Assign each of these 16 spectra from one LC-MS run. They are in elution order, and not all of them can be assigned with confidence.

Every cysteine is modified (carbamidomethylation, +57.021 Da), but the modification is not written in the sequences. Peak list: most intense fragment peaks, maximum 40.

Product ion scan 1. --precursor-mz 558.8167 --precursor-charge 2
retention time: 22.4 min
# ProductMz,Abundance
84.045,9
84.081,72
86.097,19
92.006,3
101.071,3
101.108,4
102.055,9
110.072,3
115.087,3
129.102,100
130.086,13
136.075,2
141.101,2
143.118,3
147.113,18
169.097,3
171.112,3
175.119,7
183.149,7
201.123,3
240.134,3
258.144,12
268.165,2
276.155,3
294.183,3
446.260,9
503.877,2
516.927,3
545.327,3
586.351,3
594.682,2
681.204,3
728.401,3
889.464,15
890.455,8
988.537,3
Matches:
1) KVSQEVGIEK - 99%
Chemical formula: C48H85N13O17 | From protein: Ribosomal protein L19 (rpl19, G9FI46) | Taxon: Phaeocystis antarctica
Peak labels:
- immonium E-H2O, 84.045
- immonium K-NH3, 84.081
- immonium L/I, 86.097
- immonium Q, 101.071
- a1+, 101.108
- immonium E, 102.055
- y1-H2O+, 129.102
- y1-NH3+, 130.086
- y1+, 147.113
- y2-H2O+, 258.144
- y2+, 276.155
- y4+, 446.260
- y5+, 545.327
- b7+, 728.401
- y8+, 889.464
- y9+, 988.537

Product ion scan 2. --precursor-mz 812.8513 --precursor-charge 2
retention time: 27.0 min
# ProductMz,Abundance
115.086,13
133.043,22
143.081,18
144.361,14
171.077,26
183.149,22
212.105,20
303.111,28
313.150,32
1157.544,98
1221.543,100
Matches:
1) AACTPIADSDATM[Oxidation]ER - 60%
2) other - 40%
Peak labels:
- a2+, 115.086
- immonium C(cam), 133.043
- b2+, 143.081
- b3+, 303.111
- y11-CH4SO+, 1157.544
- y11+, 1221.543

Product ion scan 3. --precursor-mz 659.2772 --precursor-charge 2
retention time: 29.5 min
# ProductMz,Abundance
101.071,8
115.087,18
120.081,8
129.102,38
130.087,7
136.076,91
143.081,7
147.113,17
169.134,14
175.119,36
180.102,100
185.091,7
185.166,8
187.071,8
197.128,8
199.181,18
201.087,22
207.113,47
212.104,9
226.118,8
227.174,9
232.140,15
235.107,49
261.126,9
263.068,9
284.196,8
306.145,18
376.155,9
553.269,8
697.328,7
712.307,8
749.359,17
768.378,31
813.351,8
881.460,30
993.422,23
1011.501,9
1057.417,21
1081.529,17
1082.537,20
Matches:
1) LM[Oxidation]DETGM[Oxidation]EFGR - 90%
Chemical formula: C53H84N14O21S2 | From protein: PUA domain-containing protein (PANT1444_LOCUS13896, A0A7S0HN47) | Taxon: Phaeocystis antarctica
Peak labels:
- immonium F, 120.081
- y1+, 175.119
- b2-CH4SO+, 197.128
- y2+, 232.140
- b2+, 261.126
- b3+, 376.155
- y6+, 712.307
- y7-CH4SO+, 749.359
- y7+, 813.351
- y9-CH4SO+, 993.422
- y9+, 1057.417

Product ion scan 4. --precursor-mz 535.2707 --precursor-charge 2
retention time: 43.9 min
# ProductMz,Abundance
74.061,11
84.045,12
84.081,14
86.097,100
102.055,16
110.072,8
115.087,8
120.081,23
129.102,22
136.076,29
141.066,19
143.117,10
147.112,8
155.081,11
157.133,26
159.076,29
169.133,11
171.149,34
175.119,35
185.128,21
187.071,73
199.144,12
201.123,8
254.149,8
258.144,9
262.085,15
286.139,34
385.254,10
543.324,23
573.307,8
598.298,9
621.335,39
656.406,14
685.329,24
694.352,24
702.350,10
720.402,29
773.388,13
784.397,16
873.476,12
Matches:
1) GEVVSLM[Oxidation]YR - 99%
Chemical formula: C46H76N12O15S | From protein: CobW C-terminal domain-containing protein (PANT1444_LOCUS19898, A0A7S0NEY4) | Taxon: Phaeocystis antarctica
Peak labels:
- immonium E-H2O, 84.045
- immonium L/I, 86.097
- immonium E, 102.055
- immonium Y, 136.076
- a2+, 159.076
- VV-CO internal, 171.149
- y1+, 175.119
- b2+, 187.071
- VV internal, 199.144
- SL internal, 201.123
- a3+, 258.144
- b3+, 286.139
- y4+, 598.298
- y5-CH4SO+, 621.335
- y5+, 685.329
- y6-CH4SO+, 720.402
- y6+, 784.397

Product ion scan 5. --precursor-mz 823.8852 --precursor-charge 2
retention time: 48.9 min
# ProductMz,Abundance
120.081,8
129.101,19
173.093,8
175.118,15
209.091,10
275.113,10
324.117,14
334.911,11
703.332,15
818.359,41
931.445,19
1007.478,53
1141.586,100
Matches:
1) ATGEM[Oxidation]PLLDAAEQER - 90%
Chemical formula: C67H111N19O27S | From protein: Uncharacterized protein (PANT1444_LOCUS7545, A0A7S0EHJ1) | Taxon: Phaeocystis antarctica
Peak labels:
- b2+, 173.093
- y1+, 175.118
- y6+, 703.332
- y7+, 818.359
- y8+, 931.445
- y10+, 1141.586

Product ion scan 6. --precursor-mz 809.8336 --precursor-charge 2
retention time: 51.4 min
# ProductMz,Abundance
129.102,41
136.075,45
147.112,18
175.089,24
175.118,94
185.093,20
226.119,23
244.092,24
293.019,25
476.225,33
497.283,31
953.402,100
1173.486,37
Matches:
1) AMNEGYGAGYEWDR - 90%
Chemical formula: C70H95N19O24S | From protein: Folate receptor-like domain-containing protein (PANT1444_LOCUS19180, A0A7S0I134) | Taxon: Phaeocystis antarctica
Peak labels:
- immonium Y, 136.075
- a2+, 175.089
- y1+, 175.118
- NE internal, 244.092
- y3+, 476.225
- y8+, 953.402
- y10+, 1173.486

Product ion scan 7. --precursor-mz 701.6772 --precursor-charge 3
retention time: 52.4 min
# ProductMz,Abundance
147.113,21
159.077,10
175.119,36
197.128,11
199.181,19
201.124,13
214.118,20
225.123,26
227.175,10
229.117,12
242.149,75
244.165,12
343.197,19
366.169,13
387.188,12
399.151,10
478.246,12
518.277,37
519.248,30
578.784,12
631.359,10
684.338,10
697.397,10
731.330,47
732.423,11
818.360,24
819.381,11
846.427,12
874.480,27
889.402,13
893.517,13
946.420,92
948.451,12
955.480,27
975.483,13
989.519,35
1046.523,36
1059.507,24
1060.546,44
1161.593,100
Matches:
1) AAAATGAM[Oxidation]AAQLLGASPDETNR - 90%
Chemical formula: C85H143N27O33S | From protein: Uncharacterized protein (PANT1444_LOCUS19099, A0A7S0I0T5) | Taxon: Phaeocystis antarctica
Peak labels:
- y1+, 175.119
- b3+, 214.118
- LGA internal, 242.149
- y6++, 366.169
- y4+, 519.248
- y6+, 731.330
- y7+, 818.360
- y8+, 889.402
- y9+, 946.420
- y10+, 1059.507

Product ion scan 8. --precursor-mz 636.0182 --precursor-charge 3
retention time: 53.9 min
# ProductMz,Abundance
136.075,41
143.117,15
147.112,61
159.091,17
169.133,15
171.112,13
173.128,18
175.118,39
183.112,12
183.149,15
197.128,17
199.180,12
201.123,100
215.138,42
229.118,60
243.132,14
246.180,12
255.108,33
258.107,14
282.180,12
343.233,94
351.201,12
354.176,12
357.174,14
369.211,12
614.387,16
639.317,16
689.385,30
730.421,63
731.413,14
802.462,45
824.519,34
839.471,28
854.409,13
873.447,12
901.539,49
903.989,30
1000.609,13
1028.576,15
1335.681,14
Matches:
1) VEAARPQDQSPLASIPVK - 90%
Chemical formula: C83H140N24O27 | From protein: Uncharacterized protein (PANT1444_LOCUS9221, A0A7S0EM55) | Taxon: Phaeocystis antarctica
Peak labels:
- y1+, 147.112
- a2+, 201.123
- b2+, 229.118
- y2+, 246.180
- PLA internal, 282.180
- y3+, 343.233
- SPLA internal, 369.211
- y6+, 614.387
- y8+, 824.519
- y16++, 839.471
- y17++, 903.989

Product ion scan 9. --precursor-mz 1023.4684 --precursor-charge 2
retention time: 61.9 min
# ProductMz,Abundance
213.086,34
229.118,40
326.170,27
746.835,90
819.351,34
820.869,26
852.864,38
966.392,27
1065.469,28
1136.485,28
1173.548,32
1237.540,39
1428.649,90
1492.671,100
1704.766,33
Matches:
1) LDLPDPSATAVM[Oxidation]GDDEVER - 90%
Chemical formula: C84H136N22O35S | From protein: Uncharacterized protein (PANT1444_LOCUS13363, A0A7S0HQT4) | Taxon: Phaeocystis antarctica
Peak labels:
- PD internal, 213.086
- b2+, 229.118
- DLP internal, 326.170
- y14++, 746.835
- y7+, 819.351
- y16++, 852.864
- y8+, 966.392
- y9+, 1065.469
- y10+, 1136.485
- y11-CH4SO+, 1173.548
- y11+, 1237.540
- y14+, 1492.671
- y16+, 1704.766

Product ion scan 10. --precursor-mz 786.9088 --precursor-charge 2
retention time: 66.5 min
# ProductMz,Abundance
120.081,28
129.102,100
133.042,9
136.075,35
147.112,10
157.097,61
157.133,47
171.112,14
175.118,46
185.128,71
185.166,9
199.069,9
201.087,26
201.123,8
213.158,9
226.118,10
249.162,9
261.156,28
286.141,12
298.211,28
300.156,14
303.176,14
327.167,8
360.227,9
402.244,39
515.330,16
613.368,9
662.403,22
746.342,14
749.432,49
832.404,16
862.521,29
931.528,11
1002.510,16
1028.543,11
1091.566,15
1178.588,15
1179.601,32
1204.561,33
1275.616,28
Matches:
1) IAIADSGIDLDEVNK - 99%
Chemical formula: C67H113N17O26 | From protein: Nodulation protein E (PANT1444_LOCUS19973, A0A7S0I3E9) | Taxon: Phaeocystis antarctica
Peak labels:
- y1-H2O+, 129.102
- y1+, 147.112
- a2+, 157.133
- b2+, 185.128
- y2+, 261.156
- GID internal, 286.141
- b3+, 298.211
- IAD internal, 300.156
- y3+, 360.227
- y7+, 832.404
- y9+, 1002.510
- y11+, 1204.561
- y12+, 1275.616

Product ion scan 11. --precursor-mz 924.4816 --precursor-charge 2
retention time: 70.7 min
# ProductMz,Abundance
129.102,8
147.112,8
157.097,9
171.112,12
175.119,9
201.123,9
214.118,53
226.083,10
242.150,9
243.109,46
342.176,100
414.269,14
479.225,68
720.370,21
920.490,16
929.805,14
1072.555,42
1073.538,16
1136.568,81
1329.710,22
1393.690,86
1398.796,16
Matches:
1) VNQIGSISESIAAVNM[Oxidation]AK - 90%
Chemical formula: C77H134N22O28S
Peak labels:
- y1-H2O+, 129.102
- y1+, 147.112
- IG internal, 171.112
- y2-NH3+, 201.123
- b2+, 214.118
- QI internal, 242.150
- NQ internal, 243.109
- b3+, 342.176
- y4+, 479.225
- y7+, 720.370
- y9+, 920.490
- y11-CH4SO+, 1072.555
- y11+, 1136.568
- y14+, 1393.690

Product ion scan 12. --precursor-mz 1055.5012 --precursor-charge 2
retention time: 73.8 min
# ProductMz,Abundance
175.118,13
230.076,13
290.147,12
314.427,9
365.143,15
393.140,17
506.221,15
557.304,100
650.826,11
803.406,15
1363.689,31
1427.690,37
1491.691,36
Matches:
1) DGGYLLGEQM[Oxidation]NIM[Oxidation]VPAVDR - 90%
Chemical formula: C89H144N24O31S2 | From protein: Uncharacterized protein (PANT1444_LOCUS3279, A0A7S0E3B7) | Taxon: Phaeocystis antarctica
Peak labels:
- y1+, 175.118
- b3+, 230.076
- y2+, 290.147
- a4+, 365.143
- b4+, 393.140
- b5+, 506.221
- y5+, 557.304
- y7+, 803.406
- y13-CH4SO+, 1427.690
- y13+, 1491.691

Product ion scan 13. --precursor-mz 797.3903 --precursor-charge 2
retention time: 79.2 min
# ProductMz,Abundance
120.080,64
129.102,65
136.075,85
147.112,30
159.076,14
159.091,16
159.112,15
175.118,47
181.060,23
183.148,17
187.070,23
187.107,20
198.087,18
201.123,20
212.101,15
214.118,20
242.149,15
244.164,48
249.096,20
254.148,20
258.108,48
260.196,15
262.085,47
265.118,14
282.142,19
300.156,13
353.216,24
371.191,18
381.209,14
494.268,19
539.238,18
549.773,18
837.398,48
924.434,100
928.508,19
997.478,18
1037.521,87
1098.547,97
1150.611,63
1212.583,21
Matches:
1) GEAGELISLDDYVGR - 99%
Chemical formula: C68H108N18O26 | From protein: Histidine kinase/HSP90-like ATPase domain-containing protein (PANT1444_LOCUS3970, A0A7S0E610) | Taxon: Phaeocystis antarctica
Peak labels:
- immonium Y, 136.075
- a2+, 159.076
- y1+, 175.118
- b2+, 187.070
- IS internal, 201.123
- b3+, 258.108
- GEL-H2O internal, 282.142
- GEL internal, 300.156
- AGEL internal, 371.191
- y4+, 494.268
- b6-H2O+, 539.238
- y7+, 837.398
- y8+, 924.434
- y9+, 1037.521
- y10+, 1150.611

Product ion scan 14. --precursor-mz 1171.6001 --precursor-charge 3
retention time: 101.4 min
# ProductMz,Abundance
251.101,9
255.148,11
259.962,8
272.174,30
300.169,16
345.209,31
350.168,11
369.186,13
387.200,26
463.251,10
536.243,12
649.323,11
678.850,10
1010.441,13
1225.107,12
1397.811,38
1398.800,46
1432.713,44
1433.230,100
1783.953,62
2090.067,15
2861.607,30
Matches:
1) WLSYVPYSAASQASFAPSSDPVERPITFLPTK - 60%
2) other - 40%
Peak labels:
- SY internal, 251.101
- a2+, 272.174
- b2+, 300.169
- y3+, 345.209
- SYV internal, 350.168
- b3-H2O+, 369.186
- b3+, 387.200
- LSYV internal, 463.251
- b5+, 649.323
- y12+, 1397.811
- y27++, 1432.713
- y16+, 1783.953

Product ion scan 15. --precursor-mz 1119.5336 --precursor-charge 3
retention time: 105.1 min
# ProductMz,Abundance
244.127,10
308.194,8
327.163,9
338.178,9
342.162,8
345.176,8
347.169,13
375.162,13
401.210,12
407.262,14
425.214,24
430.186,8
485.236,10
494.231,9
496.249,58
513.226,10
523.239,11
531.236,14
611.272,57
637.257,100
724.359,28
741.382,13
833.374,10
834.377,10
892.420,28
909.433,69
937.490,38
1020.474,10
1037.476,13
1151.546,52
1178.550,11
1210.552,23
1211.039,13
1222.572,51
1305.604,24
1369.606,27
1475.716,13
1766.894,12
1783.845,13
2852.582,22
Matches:
1) ADSGVTPLPVPGGYFDPFGLM[Oxidation]ANQGQIDASYR - 90%
Chemical formula: C150H222N38O48S | From protein: Uncharacterized protein (PANT1444_LOCUS16799, A0A7S0HVN6) | Taxon: Phaeocystis antarctica
Peak labels:
- SGV internal, 244.127
- PLP internal, 308.194
- y2+, 338.178
- SGVT internal, 345.176
- PGGY internal, 375.162
- PLPV internal, 407.262
- y3+, 425.214
- b5+, 430.186
- y4+, 496.249
- b6-H2O+, 513.226
- b6+, 531.236
- y5+, 611.272
- PGGYFD internal, 637.257
- y6+, 724.359
- b8+, 741.382
- y16++, 892.420
- y8+, 909.433
- b10+, 937.490
- y9-NH3+, 1020.474
- y9+, 1037.476
- y10+, 1151.546
- y22-CH4SO++, 1178.550
- y22++, 1210.552
- y11+, 1222.572
- y12-CH4SO+, 1305.604
- y12+, 1369.606
- y14-CH4SO+, 1475.716
- y16+, 1783.845

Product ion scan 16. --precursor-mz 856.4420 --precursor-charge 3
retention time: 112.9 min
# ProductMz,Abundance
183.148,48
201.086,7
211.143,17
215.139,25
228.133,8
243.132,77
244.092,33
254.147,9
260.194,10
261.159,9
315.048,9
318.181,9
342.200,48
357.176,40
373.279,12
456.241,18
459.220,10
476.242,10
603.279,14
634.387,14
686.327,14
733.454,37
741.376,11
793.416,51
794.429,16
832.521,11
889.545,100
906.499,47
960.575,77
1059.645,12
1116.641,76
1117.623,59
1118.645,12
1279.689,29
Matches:
1) NELVM[Oxidation]PVGM[Oxidation]WVYPILGFIQSNK - 90%
Chemical formula: C119H183N27O32S2 | From protein: Elongation factor 1-gamma (PANT1444_LOCUS3421, A0A7S0E794) | Taxon: Phaeocystis antarctica
Peak labels:
- b2+, 244.092
- PVG internal, 254.147
- y2+, 261.159
- LGF internal, 318.181
- ELV internal, 342.200
- b3+, 357.176
- b4+, 456.241
- y4-NH3+, 459.220
- y4+, 476.242
- b5+, 603.279
- PVGM[Oxidation]WV internal, 686.327
- y7+, 793.416
- y8+, 906.499
- y10+, 1116.641
- y11+, 1279.689

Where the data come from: organism=Phaeocystis antarctica. Protein cleavage by trypsin. The mass spectrometer used for acquisition was Q Exactive.